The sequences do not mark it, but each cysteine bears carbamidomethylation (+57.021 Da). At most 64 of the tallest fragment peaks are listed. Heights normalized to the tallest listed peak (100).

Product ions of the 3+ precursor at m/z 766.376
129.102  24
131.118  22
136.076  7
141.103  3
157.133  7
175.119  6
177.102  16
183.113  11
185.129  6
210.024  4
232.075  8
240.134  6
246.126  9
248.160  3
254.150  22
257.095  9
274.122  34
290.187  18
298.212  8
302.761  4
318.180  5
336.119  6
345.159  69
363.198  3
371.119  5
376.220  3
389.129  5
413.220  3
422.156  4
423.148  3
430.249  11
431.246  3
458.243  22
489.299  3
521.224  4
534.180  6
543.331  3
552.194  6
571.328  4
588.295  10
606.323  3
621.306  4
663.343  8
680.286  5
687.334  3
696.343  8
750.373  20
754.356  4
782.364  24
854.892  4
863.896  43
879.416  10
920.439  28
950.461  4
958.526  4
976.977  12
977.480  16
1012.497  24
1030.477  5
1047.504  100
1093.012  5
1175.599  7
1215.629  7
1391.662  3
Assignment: LCALLYGDSEKPAESGGSVTSR
Confidence: 99%
Molecular formula: C96H157N27O36S; Matched intensity: 71%; Organism: Rattus norvegicus
Interpreted peaks: 1047.504: y11; 345.159: b3; 863.896: y17^2; 274.122: b2; 920.439: y18^2; 1012.497: y20^2; 782.364: y16^2; 458.243: b4; 750.373: y8; 977.480: y19^2 13C; 976.977: y19^2; 430.249: a4; 879.416: y9; 246.126: a2; 663.343: y7; 298.212: int ALL; 696.343: y14^2; 232.075: int CA; 136.076: imm Y; 157.133: int AL-CO; 1175.599: y12; 185.129: int AL; 175.119: y1; 336.119: int YGD; 389.129: int GDSE; 1030.477: y11-NH3; 854.892: y17-H2O^2; 950.461: y10; 571.328: b5; 543.331: a5; 606.323: y6; 363.198: y3; 423.148: int YGDS; 1391.662: y14; 687.334: y14-H2O^2

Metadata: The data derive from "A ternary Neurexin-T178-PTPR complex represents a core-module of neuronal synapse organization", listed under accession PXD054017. Species in the dataset: Mus musculus and Rattus norvegicus. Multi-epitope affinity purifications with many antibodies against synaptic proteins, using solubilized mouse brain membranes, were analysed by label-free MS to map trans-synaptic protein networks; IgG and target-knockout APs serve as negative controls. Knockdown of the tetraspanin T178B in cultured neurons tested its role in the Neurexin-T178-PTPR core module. Digestion was done with trypsin.